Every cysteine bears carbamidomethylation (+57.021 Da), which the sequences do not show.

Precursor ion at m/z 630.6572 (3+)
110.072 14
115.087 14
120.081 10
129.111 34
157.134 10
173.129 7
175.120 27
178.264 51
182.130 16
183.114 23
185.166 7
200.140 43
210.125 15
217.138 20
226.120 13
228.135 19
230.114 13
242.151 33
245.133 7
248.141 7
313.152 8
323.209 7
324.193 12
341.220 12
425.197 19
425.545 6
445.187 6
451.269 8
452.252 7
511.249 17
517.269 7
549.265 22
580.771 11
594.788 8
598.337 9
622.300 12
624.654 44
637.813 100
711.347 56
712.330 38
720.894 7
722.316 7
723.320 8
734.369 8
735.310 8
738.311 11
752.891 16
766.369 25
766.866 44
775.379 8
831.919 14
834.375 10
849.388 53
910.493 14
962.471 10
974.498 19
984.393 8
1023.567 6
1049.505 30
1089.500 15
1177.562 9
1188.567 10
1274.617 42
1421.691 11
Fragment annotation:
175.120 y1
549.265 y5
712.330 y6
849.388 y7
425.197 y7(2+)
962.471 y8
1049.505 y9
1177.562 y10
1274.617 y11
637.813 y11(2+)
1421.691 y12
711.347 y12(2+)
775.379 y13(2+)
831.919 y14(2+)
228.135 b2
341.220 b3
580.771 y10-NH3(2+)
766.369 y13-H2O(2+)
766.866 y13-NH3(2+)
210.125 b2-H2O
323.209 b3-H2O
324.193 b3-NH3
451.269 b4-H2O
452.252 b4-NH3
598.337 b5-H2O
1023.567 b9-H2O
200.140 a2
624.654 precursor-H2O(3+)
226.120 int(PQ)
242.151 int(IQ)
313.152 int(PQS)
110.072 imm H
120.081 imm F
Peptide: QVIQFPQSIHYSSAER
Confidence: 99%
PTMs: none
Chemical formula: C84H128N24O26
Calculated monoisotopic mass: 1888.9432 Da
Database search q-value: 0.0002
Organism: Rhizobium etli
Stretches of unproven order: Q1-V2, S12-E15

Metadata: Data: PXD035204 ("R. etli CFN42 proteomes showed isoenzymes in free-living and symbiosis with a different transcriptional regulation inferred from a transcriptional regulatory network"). The biological material was derived from Rhizobium etli CFN 42. Experimental condition: strain: CFN42; material: bacteroids from root nodules; setting: symbiosis with Phaseolus vulgaris; time: 18 days post-inoculation. enzyme=trypsin. How were the spectra acquired? On LTQ, using HCD.